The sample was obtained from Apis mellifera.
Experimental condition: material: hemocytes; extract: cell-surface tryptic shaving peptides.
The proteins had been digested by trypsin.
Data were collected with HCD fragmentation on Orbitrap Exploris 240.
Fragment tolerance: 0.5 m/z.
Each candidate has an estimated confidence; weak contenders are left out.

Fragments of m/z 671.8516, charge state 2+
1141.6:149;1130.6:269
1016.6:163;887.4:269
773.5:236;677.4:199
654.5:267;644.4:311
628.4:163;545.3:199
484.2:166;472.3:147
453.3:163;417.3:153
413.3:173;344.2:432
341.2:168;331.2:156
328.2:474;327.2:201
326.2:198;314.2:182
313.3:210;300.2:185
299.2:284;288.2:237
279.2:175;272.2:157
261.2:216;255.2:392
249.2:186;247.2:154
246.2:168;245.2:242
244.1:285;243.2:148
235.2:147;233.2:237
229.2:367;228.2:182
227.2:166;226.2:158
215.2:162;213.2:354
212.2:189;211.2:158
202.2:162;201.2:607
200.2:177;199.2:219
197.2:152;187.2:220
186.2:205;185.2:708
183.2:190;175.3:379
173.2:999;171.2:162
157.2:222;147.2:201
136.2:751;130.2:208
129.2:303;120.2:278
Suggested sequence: VLNNEEVQLER
Confidence: very high
PTMs: none; Formula: C56H95N17O21; Calculated mass: 1341.6888 Da; Error: -0.1 ppm; Intensity explained: 23%; Bonds covered: 7 of 10; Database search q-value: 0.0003; Protein match: Protein KIAA0100 isoform X1 (552502, A0A7M7LSN7); Order taken from the database: V1-L2, N4-E5, L9-E10
What each peak is: y1 = 175.3, y3 = 417.3, y4 = 545.3, y5 = 644.4, y6 = 773.5, y8 = 1016.6, y9 = 1130.6, b2 = 213.2, b3 = 327.2, y1-H2O = 157.2, a2 = 185.2, a3 = 299.2, a4 = 413.3